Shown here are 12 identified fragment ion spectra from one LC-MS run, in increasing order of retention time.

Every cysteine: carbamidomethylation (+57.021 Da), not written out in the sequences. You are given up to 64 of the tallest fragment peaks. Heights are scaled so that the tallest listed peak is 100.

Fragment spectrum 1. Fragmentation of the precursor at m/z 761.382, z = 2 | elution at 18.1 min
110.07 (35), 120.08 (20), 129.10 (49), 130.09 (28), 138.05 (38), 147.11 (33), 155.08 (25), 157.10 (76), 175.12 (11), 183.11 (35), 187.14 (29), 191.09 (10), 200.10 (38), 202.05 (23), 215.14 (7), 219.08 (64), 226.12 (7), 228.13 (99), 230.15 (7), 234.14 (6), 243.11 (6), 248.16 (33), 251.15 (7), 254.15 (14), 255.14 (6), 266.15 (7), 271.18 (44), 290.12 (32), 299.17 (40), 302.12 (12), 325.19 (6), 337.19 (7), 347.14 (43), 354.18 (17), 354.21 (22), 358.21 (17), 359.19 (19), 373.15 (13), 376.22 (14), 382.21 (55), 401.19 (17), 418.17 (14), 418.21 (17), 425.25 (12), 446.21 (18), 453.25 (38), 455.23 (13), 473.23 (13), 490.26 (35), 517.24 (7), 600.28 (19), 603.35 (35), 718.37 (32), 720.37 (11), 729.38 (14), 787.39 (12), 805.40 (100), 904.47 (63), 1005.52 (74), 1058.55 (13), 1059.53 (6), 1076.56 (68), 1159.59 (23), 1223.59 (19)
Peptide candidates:
1. VGAAM[Oxidation]ATVSDLNQTK 0.99
PTMs: oxidation on M5
Elemental formula: C62H108N18O24S
Calculated mass: 1520.7505 Da
Precursor neutral mass: 1520.749 Da
Peaks accounted for: {"y1": 147.11, "y2": 248.16, "y3": 376.22, "y4": 490.26, "y5": 603.35, "y6": 718.37, "y7": 805.40, "y8": 904.47, "y9": 1005.52, "y10": 1076.56, "y11": 1223.59, "b2": 157.10, "b3": 228.13, "b4": 299.17, "b5": 446.21, "b6": 517.24, "y1-NH3": 130.09, "y2-H2O": 230.15, "y3-H2O": 358.21, "y3-NH3": 359.19, "y4-NH3": 473.23, "y7-H2O": 787.39, "y10-H2O": 1058.55, "y10-NH3": 1059.53, "y11-CH4SO": 1159.59, "b5-CH4SO": 382.21, "b6-CH4SO": 453.25, "b7-H2O": 600.28, "a2": 129.10, "a4": 271.18, "a5": 418.21, "precursor-CH4SO++": 729.38, "AM[Oxidation]-CO internal": 191.09, "GAA internal": 200.10, "AM[Oxidation] internal": 219.08, "NQ internal": 243.11, "AAM[Oxidation] internal": 290.12, "GAAM[Oxidation] internal": 347.14}

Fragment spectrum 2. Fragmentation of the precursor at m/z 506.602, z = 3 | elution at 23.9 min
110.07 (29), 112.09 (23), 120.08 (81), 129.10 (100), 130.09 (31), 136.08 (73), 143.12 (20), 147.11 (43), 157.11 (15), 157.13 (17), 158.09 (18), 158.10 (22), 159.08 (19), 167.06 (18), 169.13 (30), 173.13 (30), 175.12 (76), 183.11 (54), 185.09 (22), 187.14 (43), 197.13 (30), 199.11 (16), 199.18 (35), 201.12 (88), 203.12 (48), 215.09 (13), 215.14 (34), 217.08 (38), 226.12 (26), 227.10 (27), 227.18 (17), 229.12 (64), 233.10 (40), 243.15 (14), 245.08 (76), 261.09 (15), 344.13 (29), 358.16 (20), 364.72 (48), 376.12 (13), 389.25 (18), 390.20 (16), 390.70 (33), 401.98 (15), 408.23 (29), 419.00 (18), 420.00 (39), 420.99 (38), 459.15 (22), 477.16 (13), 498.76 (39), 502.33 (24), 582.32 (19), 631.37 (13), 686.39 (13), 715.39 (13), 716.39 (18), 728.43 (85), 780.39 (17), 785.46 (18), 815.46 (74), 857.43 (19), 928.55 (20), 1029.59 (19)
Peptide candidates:
1. LDEMTLSPELNKK 0.99
PTMs: none
Elemental formula: C65H112N16O23S
Calculated mass: 1516.7807 Da
Precursor neutral mass: 1516.784 Da
Peaks accounted for: {"y1": 147.11, "y3": 389.25, "y4": 502.33, "y5": 631.37, "y6": 728.43, "y6++": 364.72, "y7": 815.46, "y7++": 408.23, "y8": 928.55, "y9": 1029.59, "b2": 229.12, "b3": 358.16, "y1-H2O": 129.10, "y1-NH3": 130.09, "a2": 201.12, "DEM internal": 376.12, "DEMT internal": 477.16, "PELNK internal": 582.32}

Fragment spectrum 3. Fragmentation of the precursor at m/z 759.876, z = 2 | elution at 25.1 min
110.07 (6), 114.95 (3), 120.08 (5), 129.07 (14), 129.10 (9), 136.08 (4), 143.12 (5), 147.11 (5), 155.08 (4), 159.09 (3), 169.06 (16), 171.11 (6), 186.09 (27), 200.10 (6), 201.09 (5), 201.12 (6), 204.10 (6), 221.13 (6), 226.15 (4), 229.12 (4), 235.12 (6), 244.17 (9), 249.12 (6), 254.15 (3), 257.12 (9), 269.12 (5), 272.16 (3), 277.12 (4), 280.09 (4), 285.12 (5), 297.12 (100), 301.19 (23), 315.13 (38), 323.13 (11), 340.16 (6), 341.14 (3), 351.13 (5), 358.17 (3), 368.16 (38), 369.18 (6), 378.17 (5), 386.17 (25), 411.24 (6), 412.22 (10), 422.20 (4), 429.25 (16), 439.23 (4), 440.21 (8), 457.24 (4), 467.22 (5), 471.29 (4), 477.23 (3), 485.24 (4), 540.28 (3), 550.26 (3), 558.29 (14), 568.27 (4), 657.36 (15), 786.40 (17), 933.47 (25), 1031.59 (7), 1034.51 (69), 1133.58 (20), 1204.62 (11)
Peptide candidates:
1. EGQAVTFEVEQGPK 0.99
PTMs: none
Elemental formula: C66H103N17O24
Calculated mass: 1517.7362 Da
Precursor neutral mass: 1517.737 Da
Peaks accounted for: {"y1": 147.11, "y2": 244.17, "y3": 301.19, "y4": 429.25, "y5": 558.29, "y6": 657.36, "y7": 786.40, "y8": 933.47, "y9": 1034.51, "y10": 1133.58, "y11": 1204.62, "b3": 315.13, "b4": 386.17, "b5": 485.24, "y1-H2O": 129.10, "y2-H2O": 226.15, "y4-H2O": 411.24, "y4-NH3": 412.22, "y5-H2O": 540.28, "b2-H2O": 169.06, "b3-H2O": 297.12, "b4-H2O": 368.16, "b5-H2O": 467.22, "b6-H2O": 568.27, "a4": 358.17, "a5": 457.24, "AV-CO internal": 143.12, "GP internal": 155.08, "AV internal": 171.11, "GQ internal": 186.09, "QA internal": 200.10, "VT internal": 201.12, "TF-CO internal": 221.13, "EV internal": 229.12, "TF internal": 249.12, "AVT-H2O internal": 254.15, "GQA internal": 257.12, "AVT internal": 272.16, "FE internal": 277.12, "TFE internal": 378.17, "VTFE internal": 477.23, "Imm-F": 120.08}

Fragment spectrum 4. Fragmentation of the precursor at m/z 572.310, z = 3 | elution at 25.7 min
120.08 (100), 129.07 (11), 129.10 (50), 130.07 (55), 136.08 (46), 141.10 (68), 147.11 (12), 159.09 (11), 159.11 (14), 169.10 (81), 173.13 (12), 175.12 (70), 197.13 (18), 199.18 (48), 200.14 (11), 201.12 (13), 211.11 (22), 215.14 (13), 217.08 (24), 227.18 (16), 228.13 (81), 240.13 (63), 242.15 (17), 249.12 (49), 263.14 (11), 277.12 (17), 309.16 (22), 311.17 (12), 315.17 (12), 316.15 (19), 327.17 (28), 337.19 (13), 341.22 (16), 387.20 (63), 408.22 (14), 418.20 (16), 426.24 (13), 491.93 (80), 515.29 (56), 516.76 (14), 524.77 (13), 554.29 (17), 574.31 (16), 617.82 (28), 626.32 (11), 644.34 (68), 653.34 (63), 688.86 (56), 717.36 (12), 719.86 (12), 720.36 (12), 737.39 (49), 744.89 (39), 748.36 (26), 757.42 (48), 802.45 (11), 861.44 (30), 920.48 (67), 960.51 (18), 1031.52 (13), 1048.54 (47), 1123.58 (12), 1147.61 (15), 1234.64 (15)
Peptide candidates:
1. AGLPAASVQYIEKPDR 0.99
PTMs: none
Elemental formula: C76H123N21O24
Calculated mass: 1713.9050 Da
Precursor neutral mass: 1713.908 Da
Peaks accounted for: {"y1": 175.12, "y3": 387.20, "y4": 515.29, "y5": 644.34, "y6": 757.42, "y7": 920.48, "y8": 1048.54, "y8++": 524.77, "y9": 1147.61, "y9++": 574.31, "y10": 1234.64, "y10++": 617.82, "y11++": 653.34, "y12++": 688.86, "y13++": 737.39, "y13+++": 491.93, "b2": 129.07, "b3": 242.15, "y5-H2O": 626.32, "y8-NH3": 1031.52, "PAA internal": 240.13, "SVQ internal": 315.17, "PAAS internal": 327.17, "PAASV internal": 426.24, "PAASVQ internal": 554.29, "Imm-Y": 136.08}
Further peaks fit a co-eluting peptide: FESEVYVLSKDEGGR [z=3] - b2 277.12, y4 418.20, y7 748.36, y8 861.44, y9 960.51, y10 1123.58

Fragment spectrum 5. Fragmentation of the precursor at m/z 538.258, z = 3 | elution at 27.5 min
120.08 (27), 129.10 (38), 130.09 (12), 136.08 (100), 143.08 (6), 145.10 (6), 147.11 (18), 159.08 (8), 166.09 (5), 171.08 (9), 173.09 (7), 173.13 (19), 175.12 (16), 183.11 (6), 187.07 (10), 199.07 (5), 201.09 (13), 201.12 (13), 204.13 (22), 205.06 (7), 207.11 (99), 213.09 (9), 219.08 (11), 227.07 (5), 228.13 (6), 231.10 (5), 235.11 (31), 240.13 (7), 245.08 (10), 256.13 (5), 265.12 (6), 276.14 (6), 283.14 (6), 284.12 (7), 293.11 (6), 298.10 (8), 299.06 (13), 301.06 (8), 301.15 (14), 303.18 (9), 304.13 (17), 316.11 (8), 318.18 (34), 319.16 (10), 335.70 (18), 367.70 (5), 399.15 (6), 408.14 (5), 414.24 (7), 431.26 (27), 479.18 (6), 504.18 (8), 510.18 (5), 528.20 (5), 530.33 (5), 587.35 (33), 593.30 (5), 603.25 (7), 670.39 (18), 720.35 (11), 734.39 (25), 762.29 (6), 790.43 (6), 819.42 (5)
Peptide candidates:
1. AYEDAETVM[Oxidation]GVINGK 0.99
PTMs: oxidation on M9
Elemental formula: C68H109N17O26S
Calculated mass: 1611.7450 Da
Precursor neutral mass: 1611.752 Da
Peaks accounted for: {"y1": 147.11, "y2": 204.13, "y3": 318.18, "y4": 431.26, "y5": 530.33, "y6": 587.35, "y7": 734.39, "y7++": 367.70, "b2": 235.11, "b4": 479.18, "y1-H2O": 129.10, "y1-NH3": 130.09, "y3-NH3": 301.15, "y4-NH3": 414.24, "y7-CH4SO": 670.39, "y7-CH4SO++": 335.70, "b7-H2O": 762.29, "a2": 207.11, "DA-CO internal": 159.08, "AE-CO internal": 173.09, "TV-CO internal": 173.13, "TV-H2O internal": 183.11, "DA internal": 187.07, "AE internal": 201.09, "TV internal": 201.12, "M[Oxidation]G internal": 205.06, "ET-H2O internal": 213.09, "ED-H2O internal": 227.07, "IN internal": 228.13, "ET internal": 231.10, "ED internal": 245.08, "YE-CO internal": 265.12, "YE internal": 293.11, "EDA-H2O internal": 298.10, "VM[Oxidation]G internal": 304.13, "EDA internal": 316.11, "YED internal": 408.14, "Imm-Y": 136.08}

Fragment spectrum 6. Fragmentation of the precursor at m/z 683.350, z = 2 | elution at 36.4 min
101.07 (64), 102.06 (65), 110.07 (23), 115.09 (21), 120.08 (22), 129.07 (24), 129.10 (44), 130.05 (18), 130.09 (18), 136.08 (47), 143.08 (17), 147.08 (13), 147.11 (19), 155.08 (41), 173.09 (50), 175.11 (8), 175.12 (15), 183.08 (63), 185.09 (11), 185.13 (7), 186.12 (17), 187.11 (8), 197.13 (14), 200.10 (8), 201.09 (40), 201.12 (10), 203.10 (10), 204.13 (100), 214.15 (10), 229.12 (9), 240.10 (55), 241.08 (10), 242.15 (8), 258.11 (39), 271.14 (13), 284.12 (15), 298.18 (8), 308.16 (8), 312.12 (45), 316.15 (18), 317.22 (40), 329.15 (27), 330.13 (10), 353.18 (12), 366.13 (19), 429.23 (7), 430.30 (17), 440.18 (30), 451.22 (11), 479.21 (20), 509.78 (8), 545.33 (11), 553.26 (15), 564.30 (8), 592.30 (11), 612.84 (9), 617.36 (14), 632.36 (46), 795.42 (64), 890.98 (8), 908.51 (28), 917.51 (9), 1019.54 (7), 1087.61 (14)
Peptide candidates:
1. EAEQLYSDLIGK 0.99
PTMs: none
Elemental formula: C60H96N14O22
Calculated mass: 1364.6824 Da
Precursor neutral mass: 1364.685 Da
Peaks accounted for: {"y1": 147.11, "y2": 204.13, "y3": 317.22, "y4": 430.30, "y5": 545.33, "y6": 632.36, "y7": 795.42, "y8": 908.51, "b2": 201.09, "b3": 330.13, "y1-H2O": 129.10, "y1-NH3": 130.09, "y2-H2O": 186.12, "y2-NH3": 187.11, "y9-NH3": 1019.54, "y9-H2O++": 509.78, "b2-H2O": 183.08, "b3-H2O": 312.12, "b4-H2O": 440.18, "b5-H2O": 553.26, "a1": 102.06, "a2": 173.09, "DL-CO internal": 201.12, "QL-CO internal": 214.15, "DL internal": 229.12, "EQ-H2O internal": 240.10, "QL internal": 242.15, "EQ internal": 258.11, "SDL internal": 316.15, "AEQ internal": 329.15, "YSD internal": 366.13, "SDLI internal": 429.23, "LYSD internal": 479.21, "Imm-Q": 101.07, "Imm-Y": 136.08}

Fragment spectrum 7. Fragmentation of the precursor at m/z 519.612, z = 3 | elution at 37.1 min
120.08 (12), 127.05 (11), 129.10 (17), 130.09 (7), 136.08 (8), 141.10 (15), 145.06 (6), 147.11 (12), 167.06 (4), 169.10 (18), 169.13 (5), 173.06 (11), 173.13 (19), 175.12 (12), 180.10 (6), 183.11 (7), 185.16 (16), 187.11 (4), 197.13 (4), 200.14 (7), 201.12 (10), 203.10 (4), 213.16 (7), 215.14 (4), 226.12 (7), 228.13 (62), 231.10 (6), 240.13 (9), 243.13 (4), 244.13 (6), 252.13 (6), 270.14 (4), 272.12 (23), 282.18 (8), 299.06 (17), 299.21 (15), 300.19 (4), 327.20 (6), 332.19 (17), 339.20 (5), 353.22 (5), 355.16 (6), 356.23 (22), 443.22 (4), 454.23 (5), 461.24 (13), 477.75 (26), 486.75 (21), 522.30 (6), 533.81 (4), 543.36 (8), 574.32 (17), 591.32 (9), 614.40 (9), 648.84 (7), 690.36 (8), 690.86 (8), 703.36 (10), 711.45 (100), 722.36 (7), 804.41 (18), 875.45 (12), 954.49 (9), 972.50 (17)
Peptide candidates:
1. GDVISLPATELEGQK 0.99
PTMs: none
Elemental formula: C67H113N17O25
Calculated mass: 1555.8094 Da
Precursor neutral mass: 1555.814 Da
Peaks accounted for: {"y1": 147.11, "y3": 332.19, "y4": 461.24, "y5": 574.32, "y6": 703.36, "y7": 804.41, "y8": 875.45, "y9": 972.50, "y9++": 486.75, "b2": 173.06, "b3": 272.12, "y1-H2O": 129.10, "y1-NH3": 130.09, "y4-H2O": 443.22, "y9-H2O": 954.49, "y9-H2O++": 477.75, "b5-H2O": 454.23, "a2": 145.06, "a3": 244.13, "PAT-H2O internal": 252.13, "PAT internal": 270.14, "LPA internal": 282.18, "VIS internal": 300.19}
Further peaks fit a co-eluting peptide: GGLVPAAILAR [z=2] - y1 175.12, b3 228.13, b4 327.20, y5 543.36, y6 614.40, y7 711.45

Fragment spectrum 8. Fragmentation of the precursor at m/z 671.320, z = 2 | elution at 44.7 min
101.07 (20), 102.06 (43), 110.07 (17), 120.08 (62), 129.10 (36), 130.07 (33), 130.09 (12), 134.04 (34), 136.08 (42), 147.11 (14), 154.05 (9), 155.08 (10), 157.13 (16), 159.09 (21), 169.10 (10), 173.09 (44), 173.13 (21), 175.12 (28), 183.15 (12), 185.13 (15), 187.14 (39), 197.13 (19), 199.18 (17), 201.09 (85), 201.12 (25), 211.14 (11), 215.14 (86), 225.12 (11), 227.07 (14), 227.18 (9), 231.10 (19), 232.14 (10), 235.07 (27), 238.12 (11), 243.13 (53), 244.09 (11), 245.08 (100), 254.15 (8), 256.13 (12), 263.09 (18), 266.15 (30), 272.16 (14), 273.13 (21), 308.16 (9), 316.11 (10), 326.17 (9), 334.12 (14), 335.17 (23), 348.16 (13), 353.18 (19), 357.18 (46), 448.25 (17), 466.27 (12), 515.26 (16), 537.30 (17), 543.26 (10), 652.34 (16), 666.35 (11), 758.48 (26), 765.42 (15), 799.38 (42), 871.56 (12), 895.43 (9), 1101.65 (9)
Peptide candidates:
1. LENWPPASIAED 0.99
PTMs: none
Elemental formula: C60H88N14O21
Calculated mass: 1340.6248 Da
Precursor neutral mass: 1340.625 Da
Peaks accounted for: {"y1": 134.04, "y2": 263.09, "y3": 334.12, "y8": 799.38, "b2": 243.13, "b3": 357.18, "b4": 543.26, "b8": 895.43, "y2-H2O": 245.08, "y3-H2O": 316.11, "b2-H2O": 225.12, "a2": 215.14, "a4": 515.26, "PAS-H2O internal": 238.12, "ASI-H2O internal": 254.15, "PAS internal": 256.13, "PPA internal": 266.15, "ASI internal": 272.16, "PPAS internal": 353.18, "PPASI internal": 466.27, "PPASIA internal": 537.30, "Imm-E": 102.06, "Imm-W": 159.09}

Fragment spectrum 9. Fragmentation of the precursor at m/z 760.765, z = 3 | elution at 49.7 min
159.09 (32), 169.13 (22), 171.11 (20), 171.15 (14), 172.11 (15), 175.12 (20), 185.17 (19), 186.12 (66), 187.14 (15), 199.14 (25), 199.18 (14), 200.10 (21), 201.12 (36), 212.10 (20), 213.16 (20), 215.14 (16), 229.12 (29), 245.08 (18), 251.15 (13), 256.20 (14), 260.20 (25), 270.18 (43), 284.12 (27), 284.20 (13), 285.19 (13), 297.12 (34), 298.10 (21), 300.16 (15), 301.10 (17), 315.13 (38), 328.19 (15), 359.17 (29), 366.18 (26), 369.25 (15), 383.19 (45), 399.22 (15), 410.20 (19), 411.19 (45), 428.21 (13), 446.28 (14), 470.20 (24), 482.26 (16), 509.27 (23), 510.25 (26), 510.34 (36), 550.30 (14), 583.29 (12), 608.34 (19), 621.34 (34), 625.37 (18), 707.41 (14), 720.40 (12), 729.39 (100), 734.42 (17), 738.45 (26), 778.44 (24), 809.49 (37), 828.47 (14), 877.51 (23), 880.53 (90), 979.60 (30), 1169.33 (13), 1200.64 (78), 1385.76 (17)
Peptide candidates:
1. QADLVVVAVGKPNFIPGEWIK 0.99
PTMs: none
Elemental formula: C108H170N26O28
Calculated mass: 2279.2678 Da
Precursor neutral mass: 2279.273 Da
Peaks accounted for: {"y2": 260.20, "y3": 446.28, "y6": 729.39, "y10": 1200.64, "y12": 1385.76, "y16++": 877.51, "b2": 200.10, "b3": 315.13, "b4": 428.21, "b3-H2O": 297.12, "b3-NH3": 298.10, "b4-H2O": 410.20, "b4-NH3": 411.19, "b5-H2O": 509.27, "b5-NH3": 510.25, "b6-H2O": 608.34, "b7-H2O": 707.41, "a2": 172.11, "VVA internal": 270.18, "PGE internal": 284.12, "VGK internal": 285.19, "ADL internal": 300.16, "DLV internal": 328.19, "PNF internal": 359.17, "VVVA internal": 369.25, "ADLV internal": 399.22, "PGEW internal": 470.20, "PGEWI internal": 583.29, "Imm-W": 159.09}
Further peaks fit a co-eluting peptide: GTCM[Oxidation]NCSDDELVAAIDHLIK [z=3] - y4 510.34, y5 625.37, y6 738.45, y7 809.49, y8 880.53, y9 979.60

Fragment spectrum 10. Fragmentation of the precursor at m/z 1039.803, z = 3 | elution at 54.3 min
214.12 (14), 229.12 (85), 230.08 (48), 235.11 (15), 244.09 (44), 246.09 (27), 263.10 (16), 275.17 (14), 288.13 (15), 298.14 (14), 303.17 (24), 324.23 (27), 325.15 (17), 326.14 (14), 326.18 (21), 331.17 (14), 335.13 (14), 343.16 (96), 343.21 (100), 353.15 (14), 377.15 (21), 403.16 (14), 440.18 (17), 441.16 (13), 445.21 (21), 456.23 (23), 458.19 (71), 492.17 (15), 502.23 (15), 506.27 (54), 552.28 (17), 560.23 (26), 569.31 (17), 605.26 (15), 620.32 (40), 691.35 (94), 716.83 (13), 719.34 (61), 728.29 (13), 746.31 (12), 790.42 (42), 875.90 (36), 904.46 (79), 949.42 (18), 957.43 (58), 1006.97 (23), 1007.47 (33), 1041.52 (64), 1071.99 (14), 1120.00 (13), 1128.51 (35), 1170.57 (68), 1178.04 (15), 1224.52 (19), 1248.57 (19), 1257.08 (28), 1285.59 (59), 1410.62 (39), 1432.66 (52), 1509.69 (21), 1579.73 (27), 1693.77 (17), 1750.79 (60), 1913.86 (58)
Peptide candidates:
1. DLNDFGTVNEVYGNFFDEHNVANYPAR 0.99
PTMs: none
Elemental formula: C139H193N37O46
Calculated mass: 3116.3900 Da
Precursor neutral mass: 3116.387 Da
Peaks accounted for: {"y3": 343.21, "y4": 506.27, "y5": 620.32, "y6": 691.35, "y7": 790.42, "y8": 904.46, "y9": 1041.52, "y10": 1170.57, "y11": 1285.59, "y12": 1432.66, "y12++": 716.83, "y13": 1579.73, "y14": 1693.77, "y15": 1750.79, "y15++": 875.90, "y16": 1913.86, "y16++": 957.43, "y17++": 1006.97, "y19++": 1128.51, "y20++": 1178.04, "y22++": 1257.08, "b2": 229.12, "b3": 343.16, "b4": 458.19, "b5": 605.26, "y3-NH3": 326.18, "y19-NH3++": 1120.00, "y22-NH3++": 1248.57, "b3-H2O": 325.15, "b3-NH3": 326.14, "b4-H2O": 440.18, "b4-NH3": 441.16, "b7-NH3": 746.31, "VN internal": 214.12, "ND internal": 230.08, "DF-CO internal": 235.11, "NE internal": 244.09, "DF internal": 263.10, "YGN internal": 335.13, "NDF internal": 377.15, "y17++ isotope": 1007.47}
Further peaks fit a co-eluting peptide: MNPLLVSVEDNFPMTDAGK [z=2] - b2 246.09, y3 275.17, b4 456.23, b5 569.31, y7 719.34, y11 1224.52, y13 1410.62, y14 1509.69

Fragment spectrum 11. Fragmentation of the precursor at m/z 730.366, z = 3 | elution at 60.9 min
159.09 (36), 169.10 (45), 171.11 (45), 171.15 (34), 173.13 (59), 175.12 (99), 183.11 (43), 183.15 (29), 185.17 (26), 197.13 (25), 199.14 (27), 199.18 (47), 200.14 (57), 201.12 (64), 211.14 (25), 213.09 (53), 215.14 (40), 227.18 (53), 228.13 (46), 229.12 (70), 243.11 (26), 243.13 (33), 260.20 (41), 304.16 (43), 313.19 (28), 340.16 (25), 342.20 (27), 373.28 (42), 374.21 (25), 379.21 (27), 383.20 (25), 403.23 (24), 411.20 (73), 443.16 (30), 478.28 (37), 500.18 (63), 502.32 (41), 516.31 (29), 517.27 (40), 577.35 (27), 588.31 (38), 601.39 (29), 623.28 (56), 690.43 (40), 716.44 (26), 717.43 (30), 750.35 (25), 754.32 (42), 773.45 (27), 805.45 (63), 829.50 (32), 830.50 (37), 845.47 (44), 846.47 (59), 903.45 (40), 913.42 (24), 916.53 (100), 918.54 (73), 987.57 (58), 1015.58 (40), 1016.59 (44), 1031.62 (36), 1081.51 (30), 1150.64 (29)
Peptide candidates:
1. GDIPAGGGAPDMYASDLVELLK 0.90
PTMs: none
Elemental formula: C96H153N23O33S
Calculated mass: 2188.0722 Da
Precursor neutral mass: 2188.076 Da
Peaks accounted for: {"y2": 260.20, "y3": 373.28, "y4": 502.32, "y5": 601.39, "y7": 829.50, "y8": 916.53, "y9": 987.57, "y10": 1150.64}
Further peaks fit a co-eluting peptide: LGGNSLLDLVVFGR [z=2] - b2 171.11, y1 175.12, b3 228.13, y3 379.21, y4 478.28, y5 577.35, y6 690.43, y7 805.45, y8 918.54, y9 1031.62

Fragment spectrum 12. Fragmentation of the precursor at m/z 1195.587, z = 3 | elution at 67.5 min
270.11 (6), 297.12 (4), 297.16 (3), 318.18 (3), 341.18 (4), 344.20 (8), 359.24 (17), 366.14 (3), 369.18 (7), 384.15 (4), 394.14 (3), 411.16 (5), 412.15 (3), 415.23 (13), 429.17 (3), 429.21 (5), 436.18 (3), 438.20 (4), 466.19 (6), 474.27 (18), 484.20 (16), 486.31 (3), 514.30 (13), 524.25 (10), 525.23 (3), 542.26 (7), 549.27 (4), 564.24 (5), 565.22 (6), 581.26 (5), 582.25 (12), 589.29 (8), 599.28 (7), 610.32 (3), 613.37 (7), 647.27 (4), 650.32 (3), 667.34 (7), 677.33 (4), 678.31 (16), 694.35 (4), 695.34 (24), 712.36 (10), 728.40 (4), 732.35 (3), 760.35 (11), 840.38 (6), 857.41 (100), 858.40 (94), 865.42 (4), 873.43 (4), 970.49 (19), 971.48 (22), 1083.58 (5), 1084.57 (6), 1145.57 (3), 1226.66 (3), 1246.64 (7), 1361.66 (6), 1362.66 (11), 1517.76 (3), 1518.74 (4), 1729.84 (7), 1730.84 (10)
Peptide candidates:
1. EANNLGIPVFAVVDTNSNPDGVDYIIPGNDDAIR 0.90
PTMs: none
Elemental formula: C156H242N42O55
Calculated mass: 3583.7431 Da
Precursor neutral mass: 3583.739 Da
Peaks accounted for: {"y3": 359.24, "y4": 474.27, "y5": 589.29, "y7": 760.35, "y8": 857.41, "y8++": 429.21, "y9": 970.49, "y10": 1083.58, "y11": 1246.64, "y12": 1361.66, "y14": 1517.76, "y16": 1729.84, "y16++": 865.42, "b4": 429.17, "b5": 542.26, "b6": 599.28, "b7": 712.36, "y8-NH3": 840.38, "b3-H2O": 297.12, "b4-H2O": 411.16, "b4-NH3": 412.15, "b5-H2O": 524.25, "b5-NH3": 525.23, "b6-H2O": 581.26, "b6-NH3": 582.25, "b7-H2O": 694.35, "b7-NH3": 695.34, "PDG internal": 270.11, "VFA internal": 318.18, "PVF internal": 344.20, "PDGV internal": 369.18, "NPDG internal": 384.15, "PVFA internal": 415.23, "PDGVD internal": 484.20, "PVFAV internal": 514.30, "PVFAVV internal": 613.37, "PDGVDY internal": 647.27, "y16 isotope": 1730.84}

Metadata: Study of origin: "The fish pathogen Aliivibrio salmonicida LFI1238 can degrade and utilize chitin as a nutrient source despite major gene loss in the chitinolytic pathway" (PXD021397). The sample was obtained from Aliivibrio salmonicida LFI1238. Recorded for this sample: strain: LFI1238; medium: minimal medium with 1% beta-chitin as sole carbon source; time: mid-exponential phase. Proteolysis was carried out with trypsin. Instrument: Q Exactive, HCD.